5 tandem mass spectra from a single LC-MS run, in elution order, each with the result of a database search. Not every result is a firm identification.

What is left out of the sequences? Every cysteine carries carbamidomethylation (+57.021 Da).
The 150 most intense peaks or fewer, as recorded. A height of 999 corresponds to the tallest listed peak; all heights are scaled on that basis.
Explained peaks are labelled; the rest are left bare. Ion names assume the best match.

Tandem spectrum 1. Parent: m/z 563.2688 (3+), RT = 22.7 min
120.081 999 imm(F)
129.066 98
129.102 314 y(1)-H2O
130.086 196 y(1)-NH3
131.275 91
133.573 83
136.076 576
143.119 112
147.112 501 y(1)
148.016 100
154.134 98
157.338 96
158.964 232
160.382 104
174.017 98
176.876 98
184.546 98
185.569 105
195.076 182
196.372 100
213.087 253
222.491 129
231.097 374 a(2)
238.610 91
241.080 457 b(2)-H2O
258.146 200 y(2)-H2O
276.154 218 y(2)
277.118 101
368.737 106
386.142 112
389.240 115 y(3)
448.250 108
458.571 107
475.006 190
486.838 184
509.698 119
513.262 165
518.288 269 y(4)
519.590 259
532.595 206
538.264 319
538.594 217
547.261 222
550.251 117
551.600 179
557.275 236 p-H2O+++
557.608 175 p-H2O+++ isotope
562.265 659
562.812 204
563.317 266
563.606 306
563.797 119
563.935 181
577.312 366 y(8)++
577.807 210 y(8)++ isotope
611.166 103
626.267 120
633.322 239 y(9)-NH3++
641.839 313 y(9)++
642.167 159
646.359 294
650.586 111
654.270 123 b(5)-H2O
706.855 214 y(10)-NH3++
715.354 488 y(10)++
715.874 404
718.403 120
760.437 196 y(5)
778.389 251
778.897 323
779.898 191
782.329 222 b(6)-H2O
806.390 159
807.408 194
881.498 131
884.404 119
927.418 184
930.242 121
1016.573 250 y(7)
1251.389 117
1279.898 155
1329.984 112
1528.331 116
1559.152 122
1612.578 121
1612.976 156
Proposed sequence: EEFEHQQK[GG]ELEK
Estimated probability: 99%
PTMs: a diglycine remnant of ubiquitin on K8
Bonds covered: 9 of 11
Taxon: Homo sapiens
Measured neutral mass: 1686.785 Da

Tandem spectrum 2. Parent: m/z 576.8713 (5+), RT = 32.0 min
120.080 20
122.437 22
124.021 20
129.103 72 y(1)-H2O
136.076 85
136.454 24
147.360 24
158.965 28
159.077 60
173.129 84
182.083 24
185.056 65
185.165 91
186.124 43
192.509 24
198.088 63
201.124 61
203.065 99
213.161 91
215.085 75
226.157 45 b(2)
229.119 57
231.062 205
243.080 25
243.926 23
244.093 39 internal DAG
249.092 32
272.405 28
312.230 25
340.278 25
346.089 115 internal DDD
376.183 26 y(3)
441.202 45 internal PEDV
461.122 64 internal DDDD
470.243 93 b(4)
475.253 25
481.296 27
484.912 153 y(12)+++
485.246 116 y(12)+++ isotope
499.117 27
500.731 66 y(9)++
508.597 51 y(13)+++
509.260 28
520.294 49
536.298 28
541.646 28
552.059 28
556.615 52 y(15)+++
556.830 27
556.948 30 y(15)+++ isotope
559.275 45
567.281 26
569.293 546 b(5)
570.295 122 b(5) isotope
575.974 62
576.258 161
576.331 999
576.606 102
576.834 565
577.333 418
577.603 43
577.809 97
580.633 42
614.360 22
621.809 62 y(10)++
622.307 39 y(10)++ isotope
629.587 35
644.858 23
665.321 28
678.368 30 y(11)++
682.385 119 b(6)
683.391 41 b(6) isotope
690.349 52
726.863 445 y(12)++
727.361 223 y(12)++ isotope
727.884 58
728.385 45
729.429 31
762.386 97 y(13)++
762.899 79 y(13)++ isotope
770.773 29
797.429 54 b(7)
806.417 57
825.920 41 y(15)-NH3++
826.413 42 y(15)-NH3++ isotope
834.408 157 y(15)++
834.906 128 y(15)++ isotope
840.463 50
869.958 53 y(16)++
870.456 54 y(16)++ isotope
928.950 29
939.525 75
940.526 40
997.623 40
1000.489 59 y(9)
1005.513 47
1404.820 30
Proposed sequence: KPEDVLDDDDAGSAPLK[GG]SSGQHQNDK
Estimated probability: 80%
Could also be: KPEDVLDDDDAGSAPLKSSGQHQNDK[GG] (10%)
The doubt is over which residue is modified.
Taxon: Homo sapiens
Measured neutral mass: 2879.320 Da

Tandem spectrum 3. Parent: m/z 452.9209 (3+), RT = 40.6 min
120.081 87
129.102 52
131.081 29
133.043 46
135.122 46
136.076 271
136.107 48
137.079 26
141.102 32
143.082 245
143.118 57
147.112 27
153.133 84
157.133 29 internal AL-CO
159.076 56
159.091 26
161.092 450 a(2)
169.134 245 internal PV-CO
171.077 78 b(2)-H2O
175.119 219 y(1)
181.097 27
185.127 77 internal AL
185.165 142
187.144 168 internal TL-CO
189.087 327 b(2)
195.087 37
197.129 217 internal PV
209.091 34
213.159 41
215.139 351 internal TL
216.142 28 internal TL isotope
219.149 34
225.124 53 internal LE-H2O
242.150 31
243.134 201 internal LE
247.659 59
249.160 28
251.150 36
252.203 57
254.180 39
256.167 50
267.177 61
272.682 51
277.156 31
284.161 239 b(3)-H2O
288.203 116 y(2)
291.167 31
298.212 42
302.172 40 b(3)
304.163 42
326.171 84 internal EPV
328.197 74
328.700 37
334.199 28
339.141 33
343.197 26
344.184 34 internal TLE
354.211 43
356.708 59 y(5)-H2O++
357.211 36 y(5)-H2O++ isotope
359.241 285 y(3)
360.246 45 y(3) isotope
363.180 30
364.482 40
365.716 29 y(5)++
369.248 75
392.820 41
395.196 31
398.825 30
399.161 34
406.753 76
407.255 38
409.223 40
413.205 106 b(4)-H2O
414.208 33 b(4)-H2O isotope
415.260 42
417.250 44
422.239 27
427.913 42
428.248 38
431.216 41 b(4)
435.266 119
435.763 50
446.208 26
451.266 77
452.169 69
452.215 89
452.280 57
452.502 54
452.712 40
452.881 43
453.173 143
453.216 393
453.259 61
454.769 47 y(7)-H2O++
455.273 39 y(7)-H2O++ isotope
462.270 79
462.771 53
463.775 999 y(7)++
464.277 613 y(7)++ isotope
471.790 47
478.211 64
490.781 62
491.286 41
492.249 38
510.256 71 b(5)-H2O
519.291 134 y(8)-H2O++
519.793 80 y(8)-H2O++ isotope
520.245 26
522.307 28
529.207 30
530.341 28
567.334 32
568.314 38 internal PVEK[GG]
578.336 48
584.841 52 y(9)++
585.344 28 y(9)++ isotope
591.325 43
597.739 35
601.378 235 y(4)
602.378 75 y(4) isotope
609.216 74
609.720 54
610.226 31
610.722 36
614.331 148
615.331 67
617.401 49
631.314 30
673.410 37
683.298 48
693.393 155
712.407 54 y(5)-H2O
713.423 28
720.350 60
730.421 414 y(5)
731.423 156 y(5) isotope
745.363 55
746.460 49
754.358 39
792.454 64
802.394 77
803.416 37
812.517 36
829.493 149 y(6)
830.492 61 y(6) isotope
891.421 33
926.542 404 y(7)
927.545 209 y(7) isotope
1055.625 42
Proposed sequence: STLEPVEK[GG]ALR
Estimated probability: 99%
PTMs: a diglycine remnant of ubiquitin on K8
Bonds covered: 9 of 10
Measured neutral mass: 1355.741 Da

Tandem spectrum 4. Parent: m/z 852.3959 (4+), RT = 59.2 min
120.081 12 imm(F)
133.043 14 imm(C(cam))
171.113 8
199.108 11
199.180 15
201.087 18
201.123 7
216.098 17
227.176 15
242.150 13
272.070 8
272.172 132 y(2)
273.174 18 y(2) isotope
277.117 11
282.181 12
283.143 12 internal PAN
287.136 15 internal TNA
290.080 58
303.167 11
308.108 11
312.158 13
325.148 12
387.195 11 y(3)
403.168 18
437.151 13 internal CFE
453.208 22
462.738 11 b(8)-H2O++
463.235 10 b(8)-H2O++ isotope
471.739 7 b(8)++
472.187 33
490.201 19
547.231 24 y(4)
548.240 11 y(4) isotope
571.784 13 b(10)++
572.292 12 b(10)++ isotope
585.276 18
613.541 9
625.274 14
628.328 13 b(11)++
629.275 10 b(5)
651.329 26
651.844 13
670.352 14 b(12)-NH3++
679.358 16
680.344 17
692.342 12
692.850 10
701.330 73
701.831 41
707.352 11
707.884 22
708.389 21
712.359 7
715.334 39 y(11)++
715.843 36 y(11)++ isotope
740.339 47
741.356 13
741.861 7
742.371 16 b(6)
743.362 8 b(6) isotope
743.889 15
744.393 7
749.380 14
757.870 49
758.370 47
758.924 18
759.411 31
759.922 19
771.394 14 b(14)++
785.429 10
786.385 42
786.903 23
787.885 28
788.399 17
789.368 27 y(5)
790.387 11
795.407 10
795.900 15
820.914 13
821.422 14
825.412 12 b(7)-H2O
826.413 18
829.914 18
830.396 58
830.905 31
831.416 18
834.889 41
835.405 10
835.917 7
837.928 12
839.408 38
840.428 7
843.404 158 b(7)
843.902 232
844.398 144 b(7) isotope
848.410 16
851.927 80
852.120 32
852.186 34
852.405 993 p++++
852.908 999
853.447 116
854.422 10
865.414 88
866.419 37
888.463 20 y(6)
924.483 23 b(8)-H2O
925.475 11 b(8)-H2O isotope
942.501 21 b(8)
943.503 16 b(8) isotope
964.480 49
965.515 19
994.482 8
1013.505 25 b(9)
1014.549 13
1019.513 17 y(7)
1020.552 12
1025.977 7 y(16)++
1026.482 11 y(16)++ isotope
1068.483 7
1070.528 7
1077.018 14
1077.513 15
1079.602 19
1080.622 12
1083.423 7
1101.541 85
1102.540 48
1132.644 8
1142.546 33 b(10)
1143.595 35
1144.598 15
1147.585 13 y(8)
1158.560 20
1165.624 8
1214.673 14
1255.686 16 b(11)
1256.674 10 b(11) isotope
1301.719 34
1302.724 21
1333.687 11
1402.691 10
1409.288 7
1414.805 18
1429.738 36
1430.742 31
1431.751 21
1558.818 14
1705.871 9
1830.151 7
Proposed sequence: AYHEQLTVAEITNACFEPANQMVK[GG]CDPR
Estimated probability: 99%
PTMs: a diglycine remnant of ubiquitin on K24
Bonds covered: 17 of 27
Taxon: Homo sapiens
Measured neutral mass: 3405.554 Da

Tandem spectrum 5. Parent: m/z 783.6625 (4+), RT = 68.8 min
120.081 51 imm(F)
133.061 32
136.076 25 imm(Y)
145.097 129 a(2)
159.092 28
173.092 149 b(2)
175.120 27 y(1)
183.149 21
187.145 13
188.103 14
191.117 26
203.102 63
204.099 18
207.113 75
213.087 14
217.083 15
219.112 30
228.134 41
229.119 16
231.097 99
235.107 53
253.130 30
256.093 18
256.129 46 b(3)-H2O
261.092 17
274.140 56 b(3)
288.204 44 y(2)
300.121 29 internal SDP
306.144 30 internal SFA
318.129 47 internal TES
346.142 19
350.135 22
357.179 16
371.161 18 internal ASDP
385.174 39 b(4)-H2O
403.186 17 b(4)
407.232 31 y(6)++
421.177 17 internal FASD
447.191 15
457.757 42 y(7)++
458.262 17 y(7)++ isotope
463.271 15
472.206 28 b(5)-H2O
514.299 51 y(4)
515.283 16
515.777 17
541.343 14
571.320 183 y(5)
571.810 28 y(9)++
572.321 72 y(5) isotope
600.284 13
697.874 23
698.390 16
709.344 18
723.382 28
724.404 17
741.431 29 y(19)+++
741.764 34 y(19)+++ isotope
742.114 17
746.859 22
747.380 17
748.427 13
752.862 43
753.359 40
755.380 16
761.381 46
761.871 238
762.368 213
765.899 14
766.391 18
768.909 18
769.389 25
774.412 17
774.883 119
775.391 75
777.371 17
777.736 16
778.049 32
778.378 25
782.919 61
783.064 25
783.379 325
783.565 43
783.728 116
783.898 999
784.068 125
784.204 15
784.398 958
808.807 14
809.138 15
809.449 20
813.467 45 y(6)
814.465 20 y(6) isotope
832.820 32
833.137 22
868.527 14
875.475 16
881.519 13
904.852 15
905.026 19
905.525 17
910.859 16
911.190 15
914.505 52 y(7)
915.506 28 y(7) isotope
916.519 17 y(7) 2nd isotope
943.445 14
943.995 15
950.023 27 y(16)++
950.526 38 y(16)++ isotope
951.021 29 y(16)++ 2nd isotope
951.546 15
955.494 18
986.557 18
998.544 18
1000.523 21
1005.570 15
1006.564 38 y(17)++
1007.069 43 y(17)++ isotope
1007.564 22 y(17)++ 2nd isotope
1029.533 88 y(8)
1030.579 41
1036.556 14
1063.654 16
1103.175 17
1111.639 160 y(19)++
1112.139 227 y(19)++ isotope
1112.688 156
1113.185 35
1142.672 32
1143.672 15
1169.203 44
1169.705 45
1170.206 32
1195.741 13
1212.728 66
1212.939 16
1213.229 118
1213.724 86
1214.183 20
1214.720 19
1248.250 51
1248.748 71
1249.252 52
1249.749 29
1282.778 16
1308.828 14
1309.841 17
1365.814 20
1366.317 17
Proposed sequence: TATESFASDPILYRPVAVALDTK[GG]GPEIR
Estimated probability: 99%
PTMs: a diglycine remnant of ubiquitin on K23
Bonds covered: 14 of 27
Taxon: Homo sapiens
Measured neutral mass: 3130.621 Da

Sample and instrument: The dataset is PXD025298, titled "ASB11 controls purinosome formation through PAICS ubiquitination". Sample source (organism): Homo sapiens. Experimental condition: material: kidney cells; treatment: proteasome inhibitor MG132; dose: 1 mM; time: 16 hours; medium: SILAC DMEM with 10% dialyzed fetal bovine serum; extract: K-ε-GG ubiquitin remnant peptide enrichment; method: SILAC (heavy Arg10/Lys6 vs light), Orbitrap Elite; silac mix: ASB11 overexpression (heavy) vs empty vector (light). Proteolysis was carried out with trypsin. The spectra were recorded with HCD fragmentation.